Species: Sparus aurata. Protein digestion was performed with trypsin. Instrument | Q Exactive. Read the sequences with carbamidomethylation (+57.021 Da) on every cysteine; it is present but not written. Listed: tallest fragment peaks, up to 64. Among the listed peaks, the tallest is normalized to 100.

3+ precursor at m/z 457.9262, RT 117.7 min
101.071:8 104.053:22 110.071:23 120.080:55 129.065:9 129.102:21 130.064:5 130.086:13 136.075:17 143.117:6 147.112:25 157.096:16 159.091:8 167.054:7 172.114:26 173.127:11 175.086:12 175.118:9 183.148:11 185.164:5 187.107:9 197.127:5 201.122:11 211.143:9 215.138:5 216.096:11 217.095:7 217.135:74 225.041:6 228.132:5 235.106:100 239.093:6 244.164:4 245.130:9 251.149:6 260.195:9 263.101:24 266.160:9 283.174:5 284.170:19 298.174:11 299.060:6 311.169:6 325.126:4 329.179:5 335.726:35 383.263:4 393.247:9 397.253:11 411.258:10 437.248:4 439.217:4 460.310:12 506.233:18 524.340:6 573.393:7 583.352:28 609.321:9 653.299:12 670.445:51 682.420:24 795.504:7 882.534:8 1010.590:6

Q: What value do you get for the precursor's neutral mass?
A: It comes to 1370.757 Da, via (m/z − 1.00728) × 3.

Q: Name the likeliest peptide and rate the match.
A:
- DFVGASLVSVLHK (firm)

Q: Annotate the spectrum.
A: 147.112 y1 +K, 284.170 y2 +H, 397.253 y3 +L, 583.352 y5 +SV, 682.420 y6 +V, 795.504 y7 +L, 882.534 y8 +S, 1010.590 y10 +GA, 263.101 b2 +DF, 129.102 y1-H2O, 130.086 y1-NH3, 266.160 y2-H2O, 283.174 y5-H2O++, 235.106 a2, 216.096 GAS internal, 228.132 VGA internal, 329.179 GASL internal, 437.248 SVLH internal, 110.071 imm(H), 120.080 imm(F)

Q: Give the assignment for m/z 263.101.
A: Ion: b2. m/z: 263.101. Corresponds to the first 2 residues (DF), charge 1+.